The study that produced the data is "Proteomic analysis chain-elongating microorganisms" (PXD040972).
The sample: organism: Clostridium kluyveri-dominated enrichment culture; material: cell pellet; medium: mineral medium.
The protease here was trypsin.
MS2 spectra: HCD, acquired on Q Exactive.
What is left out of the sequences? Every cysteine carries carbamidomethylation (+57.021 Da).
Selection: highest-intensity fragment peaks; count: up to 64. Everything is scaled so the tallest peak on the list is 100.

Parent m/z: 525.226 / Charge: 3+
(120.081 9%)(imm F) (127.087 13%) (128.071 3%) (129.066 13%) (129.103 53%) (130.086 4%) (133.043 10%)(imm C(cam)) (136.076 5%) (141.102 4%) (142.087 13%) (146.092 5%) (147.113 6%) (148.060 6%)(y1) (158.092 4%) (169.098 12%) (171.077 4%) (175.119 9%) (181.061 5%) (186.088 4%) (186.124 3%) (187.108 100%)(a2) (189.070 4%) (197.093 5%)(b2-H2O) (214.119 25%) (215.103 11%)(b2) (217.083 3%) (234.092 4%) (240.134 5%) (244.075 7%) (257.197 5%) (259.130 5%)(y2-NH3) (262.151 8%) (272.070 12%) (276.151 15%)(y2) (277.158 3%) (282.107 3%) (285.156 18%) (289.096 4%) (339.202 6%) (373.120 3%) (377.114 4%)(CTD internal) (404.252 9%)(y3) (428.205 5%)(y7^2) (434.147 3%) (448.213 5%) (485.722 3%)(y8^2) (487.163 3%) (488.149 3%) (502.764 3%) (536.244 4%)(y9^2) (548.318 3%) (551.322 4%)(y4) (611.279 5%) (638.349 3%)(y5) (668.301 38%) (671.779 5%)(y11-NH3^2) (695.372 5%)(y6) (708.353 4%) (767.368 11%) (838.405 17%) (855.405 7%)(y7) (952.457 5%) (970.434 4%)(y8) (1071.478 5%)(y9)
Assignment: DVQCTDCGSFKKE
Conf.: 0.99
Also possible: nothing close
PTMs: only the fixed ones
Elemental formula: C63H100N18O25S2
Monoisotopic mass: 1572.6548 Da
Explained intensity: 37%
Cleavages seen: 10 of 12
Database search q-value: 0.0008